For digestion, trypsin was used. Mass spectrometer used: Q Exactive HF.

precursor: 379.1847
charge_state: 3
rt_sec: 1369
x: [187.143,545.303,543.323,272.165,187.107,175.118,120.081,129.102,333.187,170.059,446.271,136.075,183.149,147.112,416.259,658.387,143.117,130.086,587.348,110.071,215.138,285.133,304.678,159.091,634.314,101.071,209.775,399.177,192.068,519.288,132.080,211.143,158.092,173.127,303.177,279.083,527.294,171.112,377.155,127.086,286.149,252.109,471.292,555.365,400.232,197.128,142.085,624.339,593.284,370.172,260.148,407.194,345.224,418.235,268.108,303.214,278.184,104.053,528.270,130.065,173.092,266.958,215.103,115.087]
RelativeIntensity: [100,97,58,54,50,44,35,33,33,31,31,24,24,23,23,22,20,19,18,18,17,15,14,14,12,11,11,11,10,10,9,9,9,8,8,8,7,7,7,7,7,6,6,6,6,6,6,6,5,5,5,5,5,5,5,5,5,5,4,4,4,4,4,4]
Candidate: WDSLDTDRK
Estimated probability: 90%
PTMs: none
Molecular formula: C48H74N14O18
Calculated mass: 1134.5306 Da
Precursor mass error: +1.5 ppm
Bonds covered: 5 of 8
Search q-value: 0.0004
Stretches of unproven order: W1-L4
Ions assigned:
m/z 129.102: y1-H2O
m/z 130.086: y1-NH3
m/z 147.112: y1
m/z 159.091: immonium W
m/z 260.148: y4++
m/z 303.214: y2
m/z 400.232: y3-H2O
m/z 418.235: y3
m/z 519.288: y4
m/z 634.314: y5